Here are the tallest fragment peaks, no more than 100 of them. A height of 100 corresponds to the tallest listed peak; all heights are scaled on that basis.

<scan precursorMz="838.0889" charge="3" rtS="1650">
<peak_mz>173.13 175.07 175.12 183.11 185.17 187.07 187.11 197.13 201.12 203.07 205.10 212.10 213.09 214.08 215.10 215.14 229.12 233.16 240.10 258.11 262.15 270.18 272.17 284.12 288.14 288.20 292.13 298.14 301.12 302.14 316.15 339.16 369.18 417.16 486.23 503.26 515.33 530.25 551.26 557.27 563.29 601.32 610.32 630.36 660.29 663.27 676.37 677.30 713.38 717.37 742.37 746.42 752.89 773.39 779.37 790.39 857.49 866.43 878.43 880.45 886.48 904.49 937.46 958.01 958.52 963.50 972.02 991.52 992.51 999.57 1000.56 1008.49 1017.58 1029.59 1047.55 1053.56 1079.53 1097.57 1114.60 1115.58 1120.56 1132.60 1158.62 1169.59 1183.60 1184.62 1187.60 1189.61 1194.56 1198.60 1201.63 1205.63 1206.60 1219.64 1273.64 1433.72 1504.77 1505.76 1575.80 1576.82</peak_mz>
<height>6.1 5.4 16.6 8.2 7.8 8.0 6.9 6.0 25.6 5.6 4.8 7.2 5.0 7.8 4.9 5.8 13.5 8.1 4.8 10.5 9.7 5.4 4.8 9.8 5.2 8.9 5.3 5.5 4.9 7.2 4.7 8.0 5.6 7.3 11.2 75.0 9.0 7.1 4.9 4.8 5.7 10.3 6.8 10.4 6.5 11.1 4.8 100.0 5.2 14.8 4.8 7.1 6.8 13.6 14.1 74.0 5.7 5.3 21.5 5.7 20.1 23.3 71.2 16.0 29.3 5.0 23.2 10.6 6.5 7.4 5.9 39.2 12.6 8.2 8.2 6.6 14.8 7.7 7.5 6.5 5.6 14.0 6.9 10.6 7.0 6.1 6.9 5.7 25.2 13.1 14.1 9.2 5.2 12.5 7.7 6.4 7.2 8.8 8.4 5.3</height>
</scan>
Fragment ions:
mz,ion
175.12,y1
262.15,y2
503.26,y5
677.30,y6
339.16,y6(2+)
790.39,y7
937.46,y8
1008.49,y9
1079.53,y10
1194.56,y11
229.12,b2
904.49,b9
1017.58,b10
1132.60,b11
1219.64,b12
610.32,b12(2+)
1433.72,b14
717.37,b14(2+)
1504.77,b15
752.89,b15(2+)
1575.80,b16
486.23,y5-NH3
1183.60,y23-NH3(2+)
369.18,b4-H2O
773.39,b8-H2O
886.48,b9-H2O
999.57,b10-H2O
1114.60,b11-H2O
1201.63,b12-H2O
601.32,b12-H2O(2+)
201.12,a2
175.07,internal SS
187.07,internal DA
187.11,internal SV
203.07,internal DS
215.10,internal VD
258.11,internal DAA
284.12,internal DSV-H2O
288.14,internal IC[Propionamide]
298.14,internal LDS-H2O
302.14,internal DSV
316.15,internal LDS
417.16,internal DSVD
1505.76,b15 isotope
Ranking:
* EVGTPHGIILDSVDAAFIC[Propionamide]PGSSR (0.99)
Molecular formula: C109H174N30O36S
Error: +0.8 ppm
Share of listed intensity explained: 63%
Bond coverage: 14 of 23
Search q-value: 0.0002
Neutral mass: 2511.245 Da
Residues whose order the peaks leave open: E1-V2, G3-I9, P20-S22

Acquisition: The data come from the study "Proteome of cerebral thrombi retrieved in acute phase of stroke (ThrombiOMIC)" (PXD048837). Sample organism: Homo sapiens. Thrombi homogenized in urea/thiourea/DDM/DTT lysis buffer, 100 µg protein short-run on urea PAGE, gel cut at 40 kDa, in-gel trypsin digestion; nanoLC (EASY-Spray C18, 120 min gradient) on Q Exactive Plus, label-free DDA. Peptides were produced with trypsin as the protease. Fragmentation used: HCD.